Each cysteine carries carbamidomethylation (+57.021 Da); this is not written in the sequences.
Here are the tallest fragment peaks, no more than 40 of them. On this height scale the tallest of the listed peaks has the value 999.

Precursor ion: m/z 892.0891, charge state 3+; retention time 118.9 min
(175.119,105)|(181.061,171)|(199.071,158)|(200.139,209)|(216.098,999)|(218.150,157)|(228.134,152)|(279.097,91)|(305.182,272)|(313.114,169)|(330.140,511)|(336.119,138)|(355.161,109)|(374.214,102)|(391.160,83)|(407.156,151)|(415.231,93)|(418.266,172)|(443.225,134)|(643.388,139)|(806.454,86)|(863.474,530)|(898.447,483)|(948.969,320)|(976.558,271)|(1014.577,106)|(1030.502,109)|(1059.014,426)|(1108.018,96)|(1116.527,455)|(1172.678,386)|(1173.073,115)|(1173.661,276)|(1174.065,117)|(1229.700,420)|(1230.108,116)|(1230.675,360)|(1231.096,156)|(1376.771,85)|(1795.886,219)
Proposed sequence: SQNLDGYTPEQIFERGEYELSAK - good
Modifications: none | Elemental formula: C117H176N30O42 | Precursor error: -3.9 ppm | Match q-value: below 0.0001 | Protein's organism: Ruegeria pomeroyi | Observed mass: 2673.245 Da | Order taken from the database: S1-Q2, P9-E19, A22-K23
Matched peaks:
216.098 b2
330.140 b3
898.447 y15²⁺
1116.527 y19²⁺
1059.014 y18²⁺
948.969 y16²⁺
305.182 y3
1795.886 y15
200.139 y2-H2O
418.266 y4
313.114 b3-NH3
199.071 b2-NH3
218.150 y2
228.134 int NL
336.119 int DGY
443.225 b4
1173.073 y20²⁺
1030.502 y17²⁺
355.161 int PEQ
1108.018 y19-NH3²⁺
415.231 a4
Probably mixed in: AGYDFGPVLGYGVLGAAR, 2+, precursor 891.96. Ions: y1 175.119, y4 374.214, b4 407.156, y7 643.388, y8 806.454, y9 863.474, y10 976.558, y12 1172.678, y13 1229.700, y14 1376.771

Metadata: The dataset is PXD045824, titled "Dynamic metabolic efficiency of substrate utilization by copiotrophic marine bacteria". Species in the dataset: Alteromonas macleodii and Ruegeria pomeroyi DSS-3. Sample conditions: strain: DSS-3; material: cells; medium: glucose + acetate. Enzyme used for proteolysis: trypsin. MS used: Orbitrap Fusion.